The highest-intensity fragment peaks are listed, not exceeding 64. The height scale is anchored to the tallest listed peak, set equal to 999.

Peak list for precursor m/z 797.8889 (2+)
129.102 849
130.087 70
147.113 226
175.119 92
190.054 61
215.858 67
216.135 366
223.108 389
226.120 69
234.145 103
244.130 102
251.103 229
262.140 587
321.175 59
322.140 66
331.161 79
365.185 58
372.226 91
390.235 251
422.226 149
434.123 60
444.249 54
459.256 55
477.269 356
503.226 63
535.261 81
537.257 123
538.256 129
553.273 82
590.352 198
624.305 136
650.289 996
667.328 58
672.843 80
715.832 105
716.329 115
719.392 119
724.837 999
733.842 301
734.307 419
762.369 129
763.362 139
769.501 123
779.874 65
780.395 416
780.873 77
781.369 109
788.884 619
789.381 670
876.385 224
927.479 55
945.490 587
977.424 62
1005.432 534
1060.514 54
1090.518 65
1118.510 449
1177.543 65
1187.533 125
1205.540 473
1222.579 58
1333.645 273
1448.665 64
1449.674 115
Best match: SYAGRDPEELSKDK - 99%
PTMs: none
Formula: C67H107N19O26
Calculated monoisotopic mass: 1593.7635 Da
Precursor error: -0.1 ppm
Intensity explained: 77%
Neutral mass: 1593.763 Da
Order not fixed by the main ion series: S1-Y2, G4-R5, P7-E8
Matched peaks:
724.837,b13++
650.289,b6+
129.102,y1-H2O+
789.381,p-NH3++
788.884,p-H2O++
262.140,y2+
945.490,y8+
1005.432,b9+
1205.540,b11+
1118.510,b10+
223.108,a2+
216.135,internal SK
477.269,y4+
1333.645,b12+
390.235,y3+
251.103,b2+
147.113,y1+
876.385,b8+
590.352,y5+
1187.533,b11-H2O+
719.392,y6+
716.329,b13-NH3++
715.832,b13-H2O++
244.130,y2-H2O+
372.226,y3-H2O+
535.261,b5+
672.843,y12++
331.161,internal SKD
130.087,y1-NH3+
322.140,b3+
1090.518,a10+
1177.543,a11+
1448.665,b13+
667.328,b12++
459.256,y4-H2O+
927.479,y8-H2O+
1060.514,y9+
444.249,internal LSKD

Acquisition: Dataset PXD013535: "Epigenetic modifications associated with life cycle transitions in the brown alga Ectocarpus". Species of origin: Ectocarpus siliculosus. The proteins were cleaved with trypsin. Instrument: Q Exactive HF-X (fragmentation by HCD).